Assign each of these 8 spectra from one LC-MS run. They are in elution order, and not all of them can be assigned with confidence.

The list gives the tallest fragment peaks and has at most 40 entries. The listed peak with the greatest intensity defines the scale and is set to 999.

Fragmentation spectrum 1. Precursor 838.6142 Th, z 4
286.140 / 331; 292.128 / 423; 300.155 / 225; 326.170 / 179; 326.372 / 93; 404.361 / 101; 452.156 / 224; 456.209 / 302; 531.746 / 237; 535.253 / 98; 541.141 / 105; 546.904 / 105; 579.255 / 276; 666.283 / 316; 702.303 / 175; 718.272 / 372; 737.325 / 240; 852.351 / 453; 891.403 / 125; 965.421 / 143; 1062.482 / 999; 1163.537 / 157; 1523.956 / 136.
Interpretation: YQC(cam)VN(deam)GKPQVFVC(cam)TDSGSC(cam)TPIDASGC(cam)TNK (leaning, 80%)
Peak identities: 1062.48 (y10); 852.35 (y8); 292.13 (b2); 666.28 (y6); 579.26 (y5); 737.33 (y7); 531.75 (y10^2); 300.16 (int IDA); 452.16 (b3); 326.17 (int PID); 1163.54 (y11); 965.42 (y9)

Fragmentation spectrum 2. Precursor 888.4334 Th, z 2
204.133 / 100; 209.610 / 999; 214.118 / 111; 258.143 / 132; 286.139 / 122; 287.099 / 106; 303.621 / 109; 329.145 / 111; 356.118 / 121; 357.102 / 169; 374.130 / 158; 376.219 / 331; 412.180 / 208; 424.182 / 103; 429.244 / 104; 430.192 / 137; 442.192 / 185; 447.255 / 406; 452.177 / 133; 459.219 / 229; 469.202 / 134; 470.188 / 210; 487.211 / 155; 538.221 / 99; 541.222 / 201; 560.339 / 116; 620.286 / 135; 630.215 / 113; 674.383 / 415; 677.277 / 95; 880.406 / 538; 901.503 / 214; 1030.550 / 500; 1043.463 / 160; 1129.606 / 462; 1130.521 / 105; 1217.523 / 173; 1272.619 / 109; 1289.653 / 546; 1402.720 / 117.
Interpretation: SN(deam)GNLC(cam)VENINIATQK (fairly confident, 95%)
Peak identities: 1289.65 (y11); 1030.55 (y9); 1129.61 (y10); 674.38 (y6); 447.26 (y4); 376.22 (y3); 459.22 (a5); 901.50 (y8); 470.19 (b5-NH3); 357.10 (b4-NH3); 374.13 (b4); 487.21 (b5); 469.20 (b5-H2O); 258.14 (y2-NH3); 356.12 (b4-H2O); 1402.72 (y12); 560.34 (y5); 630.22 (b6-NH3); 1272.62 (y11-NH3); 287.10 (int N(deam)GN); 429.24 (y4-H2O)

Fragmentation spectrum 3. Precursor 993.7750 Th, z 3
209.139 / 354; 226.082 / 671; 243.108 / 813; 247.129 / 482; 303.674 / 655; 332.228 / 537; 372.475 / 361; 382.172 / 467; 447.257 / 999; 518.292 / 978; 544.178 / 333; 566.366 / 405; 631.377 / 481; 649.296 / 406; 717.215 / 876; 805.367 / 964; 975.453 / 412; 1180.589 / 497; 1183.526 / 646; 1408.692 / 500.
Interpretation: NQGQC(cam)GGC(cam)WSFSTTGATEGAQYLAN(deam)GKK (tentative, 60%)
Peak identities: 447.26 (y4); 518.29 (y5); 243.11 (b2); 226.08 (b2-NH3); 332.23 (y3); 1408.69 (y14); 631.38 (y6)

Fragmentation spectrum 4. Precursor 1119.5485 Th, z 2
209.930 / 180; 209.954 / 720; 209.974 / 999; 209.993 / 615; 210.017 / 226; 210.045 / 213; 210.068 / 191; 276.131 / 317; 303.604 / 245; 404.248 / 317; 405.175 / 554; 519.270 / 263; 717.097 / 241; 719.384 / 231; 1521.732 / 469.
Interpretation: FQELAQGSTNNDLTSIN(deam)GLSK (fairly confident, 90%)
Peak identities: 405.18 (b3); 1521.73 (y15); 276.13 (b2); 404.25 (y4); 519.27 (y5); 719.38 (y7)

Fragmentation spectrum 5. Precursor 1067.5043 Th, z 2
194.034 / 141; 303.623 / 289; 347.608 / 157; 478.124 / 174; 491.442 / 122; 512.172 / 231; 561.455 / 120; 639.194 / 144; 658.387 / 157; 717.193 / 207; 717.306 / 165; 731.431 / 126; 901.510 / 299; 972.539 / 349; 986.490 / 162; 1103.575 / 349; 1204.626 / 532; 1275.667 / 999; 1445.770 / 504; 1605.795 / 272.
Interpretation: GN(deam)NNQC(cam)GIATMASRPTAVASL (doubtful, 35%) or GNN(deam)NQC(cam)GIATMASRPTAVASL (doubtful, 35%) or GNNN(deam)QC(cam)GIATMASRPTAVASL (doubtful, 10%)
Peak identities (first sequence): 1275.67 (y13); 1204.63 (y12); 1445.77 (y15); 972.54 (y10); 1103.58 (y11); 901.51 (y9); 1605.80 (y16); 512.17 (b5-NH3)

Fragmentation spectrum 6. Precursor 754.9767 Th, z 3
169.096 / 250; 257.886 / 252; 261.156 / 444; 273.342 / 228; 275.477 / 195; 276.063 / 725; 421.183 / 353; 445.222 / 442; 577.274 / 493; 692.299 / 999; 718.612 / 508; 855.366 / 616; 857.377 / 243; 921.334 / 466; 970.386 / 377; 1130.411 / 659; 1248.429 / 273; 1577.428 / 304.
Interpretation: MDC(cam)DLTQGLVC(cam)DYN(deam)GVC(cam)NK (fairly confident, 90%)
Peak identities: 692.30 (y6); 276.06 (int DC(cam)); 1130.41 (y9); 855.37 (y7); 577.27 (y5); 921.33 (b8); 261.16 (y2); 970.39 (y8); 421.18 (y3)

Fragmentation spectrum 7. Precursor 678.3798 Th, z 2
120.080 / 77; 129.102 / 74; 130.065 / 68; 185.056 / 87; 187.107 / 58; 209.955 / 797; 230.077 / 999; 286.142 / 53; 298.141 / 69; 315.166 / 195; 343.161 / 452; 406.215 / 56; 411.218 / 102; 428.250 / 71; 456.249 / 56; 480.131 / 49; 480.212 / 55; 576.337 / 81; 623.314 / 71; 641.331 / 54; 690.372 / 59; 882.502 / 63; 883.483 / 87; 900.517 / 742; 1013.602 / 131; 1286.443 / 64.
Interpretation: N(deam)NILPLNTNTIK (tentative, 45%) or NN(deam)ILPLNTNTIK (tentative, 45%)
The fragments leave the site open.
Peak identities (first sequence): 230.08 (b2); 900.52 (y8); 343.16 (b3); 315.17 (a3); 1013.60 (y9); 883.48 (y8-NH3); 576.34 (y5); 129.10 (y1-H2O); 428.25 (a4); 882.50 (y8-H2O); 690.37 (y6); 456.25 (b4); 641.33 (int PLNTNT)

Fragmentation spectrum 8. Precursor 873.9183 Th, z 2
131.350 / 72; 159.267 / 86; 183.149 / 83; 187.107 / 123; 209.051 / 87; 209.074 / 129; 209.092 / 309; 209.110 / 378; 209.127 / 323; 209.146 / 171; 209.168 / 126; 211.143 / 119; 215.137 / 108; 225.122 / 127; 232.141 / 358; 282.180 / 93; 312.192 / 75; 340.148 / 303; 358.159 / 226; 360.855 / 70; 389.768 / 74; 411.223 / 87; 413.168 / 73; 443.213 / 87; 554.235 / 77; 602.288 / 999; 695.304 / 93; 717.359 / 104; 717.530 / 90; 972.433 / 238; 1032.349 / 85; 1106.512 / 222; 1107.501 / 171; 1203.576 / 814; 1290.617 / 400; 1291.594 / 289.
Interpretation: ELDVSPPSNLFNSN(deam)GR (fairly confident, 90%)
Peak identities: 602.29 (y11^2); 1203.58 (y11); 1290.62 (y12); 232.14 (y2); 340.15 (b3-H2O); 358.16 (b3); 1106.51 (y10); 225.12 (b2-H2O); 187.11 (int VS); 215.14 (a2); 695.30 (y6)

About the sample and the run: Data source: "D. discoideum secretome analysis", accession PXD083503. The sample was obtained from Dictyostelium discoideum. Sample details: material: culture supernatant (secretome); treatment: starvation; time: 6 h; medium: phosphate buffer-sorbitol with 100 µM CaCl2. enzyme=trypsin. Data acquired on Q Exactive.